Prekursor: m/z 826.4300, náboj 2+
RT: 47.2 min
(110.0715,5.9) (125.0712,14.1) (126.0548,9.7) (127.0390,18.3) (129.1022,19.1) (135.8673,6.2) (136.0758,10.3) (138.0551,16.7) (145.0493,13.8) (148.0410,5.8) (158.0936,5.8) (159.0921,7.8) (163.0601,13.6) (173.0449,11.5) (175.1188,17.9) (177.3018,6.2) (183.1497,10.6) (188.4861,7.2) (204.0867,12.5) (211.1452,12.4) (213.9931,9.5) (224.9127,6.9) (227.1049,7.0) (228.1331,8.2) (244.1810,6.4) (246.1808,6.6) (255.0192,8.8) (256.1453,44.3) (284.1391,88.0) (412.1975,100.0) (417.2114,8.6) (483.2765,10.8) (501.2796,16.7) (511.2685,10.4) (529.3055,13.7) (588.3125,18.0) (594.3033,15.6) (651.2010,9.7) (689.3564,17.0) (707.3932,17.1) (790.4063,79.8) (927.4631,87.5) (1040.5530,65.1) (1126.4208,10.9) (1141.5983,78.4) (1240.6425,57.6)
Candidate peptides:
1. PWQVTLHTTSPTQR: 99%
Mods: none; Elemental formula: C73H114N22O22; Theoretical neutral mass: 1650.8478 Da; Precursor mass error: -1.4 ppm; Backbone bonds with an ion: 10 of 13; Species: Homo sapiens; Neutral mass: 1650.845 Da; Order not fixed by the main ion series: P1-W2, P11-Q13
Assigned peaks:
- 175.1188: y1
- 501.2796: y4
- 588.3125: y5
- 689.3564: y6
- 790.4063: y7
- 927.4631: y8
- 1040.5530: y9
- 1141.5983: y10
- 284.1391: b2
- 412.1975: b3
- 511.2685: b4
- 158.0936: y1-NH3
- 594.3033: b5-H2O
- 707.3932: b6-H2O
- 256.1453: a2
- 228.1331: internal QV
- 110.0715: immonium H
- 159.0921: immonium W

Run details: The sample under study is from Homo sapiens. The data were collected using HCD fragmentation.